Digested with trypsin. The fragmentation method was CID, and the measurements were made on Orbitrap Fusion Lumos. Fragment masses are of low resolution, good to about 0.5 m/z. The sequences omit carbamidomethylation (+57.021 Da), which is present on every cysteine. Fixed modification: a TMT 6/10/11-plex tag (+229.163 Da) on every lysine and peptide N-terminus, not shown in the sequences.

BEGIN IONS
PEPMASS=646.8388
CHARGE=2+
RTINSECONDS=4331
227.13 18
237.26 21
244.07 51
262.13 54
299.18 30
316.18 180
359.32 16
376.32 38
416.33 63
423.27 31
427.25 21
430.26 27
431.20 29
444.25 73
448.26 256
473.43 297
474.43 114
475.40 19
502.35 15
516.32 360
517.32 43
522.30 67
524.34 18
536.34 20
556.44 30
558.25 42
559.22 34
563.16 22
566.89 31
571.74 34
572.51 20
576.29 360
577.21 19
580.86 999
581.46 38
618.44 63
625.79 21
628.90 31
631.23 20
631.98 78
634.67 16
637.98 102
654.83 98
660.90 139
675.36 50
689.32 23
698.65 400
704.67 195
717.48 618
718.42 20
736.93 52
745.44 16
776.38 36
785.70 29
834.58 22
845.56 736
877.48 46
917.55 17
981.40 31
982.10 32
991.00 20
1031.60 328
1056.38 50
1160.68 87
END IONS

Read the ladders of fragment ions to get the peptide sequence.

With m/z 646.8388 and charge 2+, the precursor has a neutral mass of 1291.663 Da.

y ladder, starting at 19.018 for water plus a proton, read from the C-terminus:
y2 262.13: +243.11 = possibly D + Q, or E + N, or G + W, or R + S (order not shown)
y3 448.26: +186.13 = W
y4 576.29: +128.03 = Q
y5 675.36: +99.07 = V
y6 776.38: +101.02 = T
y7 877.48: +101.10 = T
Going from the last y ion to the whole peptide (MH+): 415.19 = possibly W, or A + D, or E + G, or S + V, after taking off the terminal +229.16 (order not shown)

b-ion series, N-terminus onward, starting at 1.007 (a proton):
b? 416.33: +415.32 = possibly W, or A + D, or E + G, or S + V, after taking off the terminal +229.16 (order not shown)
b? 618.44: +202.11 = possibly A + M, or D + S, or T + T (order not shown)
b? 717.48: +99.04 = V
b? 845.56: +128.08 = Q
b? 1031.60: +186.04 = W
b? 1160.68: +129.08 = E
How far from the last b ion to MH+ minus water? 113.98 = N

From these steps alone: (415.32 Da)TTVQWEN.

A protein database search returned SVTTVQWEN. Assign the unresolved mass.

The gap of 415.32 is (tmt)-SV, calculated 415.263.
Calculated mass 1291.661 Da; observed 1291.663 Da.

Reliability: confident
Annotated peaks:
y2+	262.13
y3+	448.26
y4+	576.29
y5+	675.36
y6+	776.38
y7+	877.48
b2+	416.33
b4+	618.44
b5+	717.48
b6+	845.56
b7+	1031.60
b8+	1160.68
y2-H2O+	244.07
y3-H2O+	430.26
y3-NH3+	431.20
y4-H2O+	558.25
p-H2O++	637.98
y4+ isotope	577.21
b5+ isotope	718.42